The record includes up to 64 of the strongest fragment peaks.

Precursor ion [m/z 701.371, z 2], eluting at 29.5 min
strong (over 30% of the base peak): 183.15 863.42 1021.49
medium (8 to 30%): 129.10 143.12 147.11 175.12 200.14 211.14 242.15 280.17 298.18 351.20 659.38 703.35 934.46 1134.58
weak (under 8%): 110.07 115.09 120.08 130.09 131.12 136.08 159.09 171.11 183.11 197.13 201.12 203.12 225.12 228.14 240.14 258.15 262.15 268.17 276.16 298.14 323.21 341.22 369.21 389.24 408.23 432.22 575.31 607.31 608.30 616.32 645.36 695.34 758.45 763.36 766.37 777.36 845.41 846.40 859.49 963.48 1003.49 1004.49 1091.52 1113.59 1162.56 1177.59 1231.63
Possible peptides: {"GIPLSAPASTSSASR": "99%"}
PTMs: none | Molecular formula: C58H100N18O22 | Theoretical neutral mass: 1400.7260 Da | Explained intensity: 65% | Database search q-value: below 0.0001 | Residues whose order the peaks leave open: G1-I2, T10-A13
Fragment annotation: [(143.12, "a2"), (171.11, "b2"), (175.12, "y1"), (183.11, "int(LS-H2O)"), (183.15, "int(IP-CO)"), (201.12, "int(LS)"), (211.14, "int(IP)"), (240.14, "int(APA)"), (262.15, "y2"), (268.17, "b3"), (280.17, "int(PLS-H2O)"), (298.18, "int(PLS)"), (369.21, "int(PLSA)"), (432.22, "y9++"), (607.31, "y13-H2O++"), (608.30, "y6"), (616.32, "y13++"), (695.34, "y7"), (766.37, "y8"), (845.41, "y9-H2O"), (846.40, "y9-NH3"), (863.42, "y9"), (934.46, "y10"), (1003.49, "y11-H2O"), (1021.49, "y11"), (1134.58, "y12"), (1231.63, "y13")]

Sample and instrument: The proteins were cleaved with trypsin. Fragmented by HCD.